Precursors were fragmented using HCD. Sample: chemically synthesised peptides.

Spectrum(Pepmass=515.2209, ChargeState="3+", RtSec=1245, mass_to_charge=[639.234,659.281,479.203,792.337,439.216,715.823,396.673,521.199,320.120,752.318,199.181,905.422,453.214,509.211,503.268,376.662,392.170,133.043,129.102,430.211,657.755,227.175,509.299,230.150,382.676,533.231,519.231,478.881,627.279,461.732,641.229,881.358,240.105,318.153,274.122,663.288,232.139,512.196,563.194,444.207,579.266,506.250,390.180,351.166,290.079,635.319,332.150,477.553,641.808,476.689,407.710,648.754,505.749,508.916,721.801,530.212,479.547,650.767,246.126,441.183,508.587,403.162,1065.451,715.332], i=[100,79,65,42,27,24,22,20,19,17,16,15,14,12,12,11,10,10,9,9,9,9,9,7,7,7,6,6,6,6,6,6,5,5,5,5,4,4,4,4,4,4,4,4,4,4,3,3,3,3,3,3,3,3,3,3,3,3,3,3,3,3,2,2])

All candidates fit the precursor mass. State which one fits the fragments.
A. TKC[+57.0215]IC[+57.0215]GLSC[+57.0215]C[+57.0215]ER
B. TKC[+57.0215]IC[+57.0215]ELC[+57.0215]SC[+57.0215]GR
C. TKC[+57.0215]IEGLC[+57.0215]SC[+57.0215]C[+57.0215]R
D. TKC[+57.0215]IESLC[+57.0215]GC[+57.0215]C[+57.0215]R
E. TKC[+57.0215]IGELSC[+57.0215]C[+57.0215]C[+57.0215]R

Final answer: B, TKC[+57.0215]IC[+57.0215]ELC[+57.0215]SC[+57.0215]GR. Compare the matched b and y ions: 10 for A, 24 for B, 6 for C, 6 for D and 6 for E.

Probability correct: 0.99
Identified fragments: 133.043 (immonium C(cam)), 230.150 (b2), 232.139 (y2), 240.105 (y4^2+), 246.126 (internal C[+57.0215]I-CO), 274.122 (internal C[+57.0215]I), 290.079 (internal C[+57.0215]E), 320.120 (y5^2+), 332.150 (b5^2+), 376.662 (y6^2+), 390.180 (b3), 392.170 (y3), 396.673 (b6^2+), 403.162 (internal IC[+57.0215]E), 441.183 (y7^2+), 444.207 (b7-H2O^2+), 453.214 (b7^2+), 479.203 (y4), 503.268 (b4), 512.196 (y8-H2O^2+), 521.199 (y8^2+), 533.231 (b8^2+), 563.194 (internal C[+57.0215]IC[+57.0215]E), 639.234 (y5), 648.754 (y10-H2O^2+), 657.755 (y10^2+), 663.288 (b5), 721.801 (y11^2+), 752.318 (y6), 792.337 (b6), 881.358 (y7), 905.422 (b7), 1065.451 (b8)